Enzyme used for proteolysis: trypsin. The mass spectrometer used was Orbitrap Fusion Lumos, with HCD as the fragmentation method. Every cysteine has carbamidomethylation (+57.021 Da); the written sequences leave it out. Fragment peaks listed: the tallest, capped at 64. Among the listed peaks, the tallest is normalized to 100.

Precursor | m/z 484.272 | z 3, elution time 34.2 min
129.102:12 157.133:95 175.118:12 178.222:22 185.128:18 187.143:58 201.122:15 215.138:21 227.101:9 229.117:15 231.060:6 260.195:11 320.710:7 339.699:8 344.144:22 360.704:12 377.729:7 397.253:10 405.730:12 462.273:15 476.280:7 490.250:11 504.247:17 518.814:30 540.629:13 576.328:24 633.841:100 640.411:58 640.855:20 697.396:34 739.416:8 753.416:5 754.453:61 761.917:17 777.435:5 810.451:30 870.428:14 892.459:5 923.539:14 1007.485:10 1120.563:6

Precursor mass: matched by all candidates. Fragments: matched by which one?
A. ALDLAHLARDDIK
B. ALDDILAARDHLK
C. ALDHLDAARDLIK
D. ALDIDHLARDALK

ALDDILAARDHLK, listed as B. Matched ions (b and y): 5 for A, 11 for B, 5 for C and 7 for D.

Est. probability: 0.99
Ion assignments: y1-18 at 129.102; a2 at 157.133; b2 at 185.128; int(LD-28) at 201.122; int(LD) at 229.117; int(DD) at 231.060; y2 at 260.195; int(LDD) at 344.144; y3 at 397.253; y7^2 at 405.730; y8^2 at 462.273; y9^2 at 518.814; y10^2 at 576.328; y11^2 at 633.841; y6 at 739.416; y7 at 810.451; y8 at 923.539